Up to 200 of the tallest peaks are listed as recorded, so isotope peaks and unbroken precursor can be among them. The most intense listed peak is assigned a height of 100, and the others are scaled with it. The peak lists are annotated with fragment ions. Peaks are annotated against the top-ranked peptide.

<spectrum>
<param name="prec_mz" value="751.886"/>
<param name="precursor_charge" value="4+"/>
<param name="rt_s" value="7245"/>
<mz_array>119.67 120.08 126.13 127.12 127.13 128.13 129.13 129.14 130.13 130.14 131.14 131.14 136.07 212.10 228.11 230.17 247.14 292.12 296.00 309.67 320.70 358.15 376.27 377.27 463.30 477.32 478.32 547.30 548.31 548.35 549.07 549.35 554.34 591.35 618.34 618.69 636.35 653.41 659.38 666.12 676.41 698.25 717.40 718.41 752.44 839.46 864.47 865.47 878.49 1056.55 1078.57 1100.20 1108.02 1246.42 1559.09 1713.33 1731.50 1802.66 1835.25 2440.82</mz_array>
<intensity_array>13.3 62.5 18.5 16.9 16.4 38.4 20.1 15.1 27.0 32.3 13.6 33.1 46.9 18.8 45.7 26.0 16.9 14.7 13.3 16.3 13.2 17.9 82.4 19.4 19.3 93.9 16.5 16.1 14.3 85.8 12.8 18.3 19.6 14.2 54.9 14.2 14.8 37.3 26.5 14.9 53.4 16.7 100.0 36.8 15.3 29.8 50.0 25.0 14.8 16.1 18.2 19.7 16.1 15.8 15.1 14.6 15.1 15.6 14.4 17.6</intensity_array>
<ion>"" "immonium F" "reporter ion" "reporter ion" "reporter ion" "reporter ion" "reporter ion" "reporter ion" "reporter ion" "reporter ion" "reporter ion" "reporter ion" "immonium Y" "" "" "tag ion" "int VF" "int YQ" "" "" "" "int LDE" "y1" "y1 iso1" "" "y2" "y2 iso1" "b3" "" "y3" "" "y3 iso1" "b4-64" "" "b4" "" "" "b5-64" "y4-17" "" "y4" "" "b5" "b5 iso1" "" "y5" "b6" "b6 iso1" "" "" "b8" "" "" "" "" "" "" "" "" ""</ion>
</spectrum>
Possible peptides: {"[TMT6plex]-AM[Oxidation]VAVFVDNTSSEVLDELYQATK[TMT6plex]": 0.90}
Molecular formula: C127[13C]8H216N28[15N]2O44S
Bond coverage: 10 of 22
Taxon: Mus musculus
Order taken from the database: A1-V3, V7-D8, N9-L18

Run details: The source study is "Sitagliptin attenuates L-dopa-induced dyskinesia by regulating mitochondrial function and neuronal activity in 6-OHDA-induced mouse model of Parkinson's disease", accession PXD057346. The biological material was derived from Mus musculus. Sample conditions: run type: fraction series; material: striatum; mixed conditions: vehicle + L-dopa and sitagliptin + L-dopa; fraction: fraction 01. Digest: trypsin. Instrument: Orbitrap Exploris 240 (fragmentation by HCD).